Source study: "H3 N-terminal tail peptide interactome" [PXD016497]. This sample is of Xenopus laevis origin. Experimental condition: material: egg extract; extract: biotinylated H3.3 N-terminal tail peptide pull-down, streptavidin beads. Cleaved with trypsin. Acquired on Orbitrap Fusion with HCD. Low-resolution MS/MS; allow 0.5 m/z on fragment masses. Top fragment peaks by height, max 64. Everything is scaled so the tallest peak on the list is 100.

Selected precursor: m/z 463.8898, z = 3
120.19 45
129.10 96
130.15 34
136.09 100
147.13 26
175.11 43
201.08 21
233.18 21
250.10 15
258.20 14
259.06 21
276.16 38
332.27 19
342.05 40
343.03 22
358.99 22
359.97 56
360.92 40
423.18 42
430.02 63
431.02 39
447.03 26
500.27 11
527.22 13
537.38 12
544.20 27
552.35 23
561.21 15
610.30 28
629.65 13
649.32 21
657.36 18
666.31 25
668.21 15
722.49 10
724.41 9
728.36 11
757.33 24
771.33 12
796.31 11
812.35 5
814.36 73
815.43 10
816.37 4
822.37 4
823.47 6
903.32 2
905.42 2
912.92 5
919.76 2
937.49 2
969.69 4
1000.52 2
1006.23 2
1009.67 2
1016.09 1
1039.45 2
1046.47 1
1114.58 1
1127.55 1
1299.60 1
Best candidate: KGNFNYNEFTR
Match probability: 0.99
PTMs: none
Calculated monoisotopic mass: 1388.6473 Da
Error: +0.2 ppm
Backbone bonds with an ion: 6 of 10
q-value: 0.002
Precursor neutral mass: 1388.648 Da
Order not shown by the fragments: K1-N5
Explained peaks: {"y1": 175.11, "y2": 276.16, "y3": 423.18, "y4": 552.35, "y5": 666.31, "b5": 561.21, "b6": 724.41, "b9": 1114.58, "y2-18": 258.20, "y2-17": 259.06, "y5-17": 649.32, "y6-17": 812.35, "b5-17": 544.20, "imm(F)": 120.19, "imm(Y)": 136.09}